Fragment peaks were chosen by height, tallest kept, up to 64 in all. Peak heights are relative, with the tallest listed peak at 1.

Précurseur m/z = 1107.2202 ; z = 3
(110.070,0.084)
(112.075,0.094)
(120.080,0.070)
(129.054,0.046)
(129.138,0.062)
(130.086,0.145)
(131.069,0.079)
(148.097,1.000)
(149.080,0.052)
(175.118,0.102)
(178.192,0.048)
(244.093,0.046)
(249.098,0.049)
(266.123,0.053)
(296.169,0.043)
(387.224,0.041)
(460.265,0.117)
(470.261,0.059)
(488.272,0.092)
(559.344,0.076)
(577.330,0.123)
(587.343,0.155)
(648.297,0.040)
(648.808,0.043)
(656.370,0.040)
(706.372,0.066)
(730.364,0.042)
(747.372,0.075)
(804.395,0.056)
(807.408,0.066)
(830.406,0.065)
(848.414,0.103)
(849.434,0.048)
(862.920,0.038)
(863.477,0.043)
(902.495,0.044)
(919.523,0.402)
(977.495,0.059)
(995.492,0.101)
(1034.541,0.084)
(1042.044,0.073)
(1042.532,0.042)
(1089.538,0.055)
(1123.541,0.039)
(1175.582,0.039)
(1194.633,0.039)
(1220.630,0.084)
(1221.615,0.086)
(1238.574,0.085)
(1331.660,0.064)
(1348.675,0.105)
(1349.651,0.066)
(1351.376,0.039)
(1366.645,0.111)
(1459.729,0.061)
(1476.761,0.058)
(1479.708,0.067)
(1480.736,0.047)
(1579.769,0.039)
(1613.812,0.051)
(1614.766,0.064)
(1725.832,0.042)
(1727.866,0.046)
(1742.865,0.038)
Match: K[Dimethyl]TETVC[Carbamidomethyl]TFQDGALVQHQQWDGK[Dimethyl]ESTITR
Confidence in the match: more likely than not, 75%
Lower-ranked matches: [Dimethyl]-KTETVC[Carbamidomethyl]TFQDGALVQHQQWDGK[Dimethyl]ESTITR (less likely, 10%)
Ions assigned for the leading candidate:
- 175.118: y1
- 577.330: y5
- 706.372: y6
- 919.523: y8
- 460.265: y8²⁺
- 1034.541: y9
- 1220.630: y10
- 1348.675: y11
- 1476.761: y12
- 1613.812: y13
- 807.408: y13²⁺
- 977.495: y16²⁺
- 387.224: b3
- 488.272: b4
- 587.343: b5
- 747.372: b6
- 848.414: b7
- 995.492: b8
- 1123.541: b9
- 1238.574: b10
- 648.297: b11²⁺
- 1366.645: b12
- 1479.708: b13
- 902.495: y8-NH3
- 1331.660: y11-NH3
- 1459.729: y12-NH3
- 730.364: y12-NH3²⁺
- 862.920: y14-NH3²⁺
- 470.261: b4-H2O
- 830.406: b7-H2O
- 129.138: a1
- 559.344: a5
- 244.093: QD internal
- 266.123: QH internal
- 110.070: imm. H
- 120.080: imm. F

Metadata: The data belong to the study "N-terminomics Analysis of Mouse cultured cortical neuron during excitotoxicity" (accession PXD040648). Organism(s): Mus musculus. Experimental condition: strain: C57BL/6; material: primary cortical neurons (embryonic, 7 days in vitro); medium: neurobasal medium with B27; extract: N-terminal peptide enrichment (TAILS); fraction: fraction 1. The protease here was trypsin. Precursors were fragmented using HCD; instrument: LTQ Orbitrap.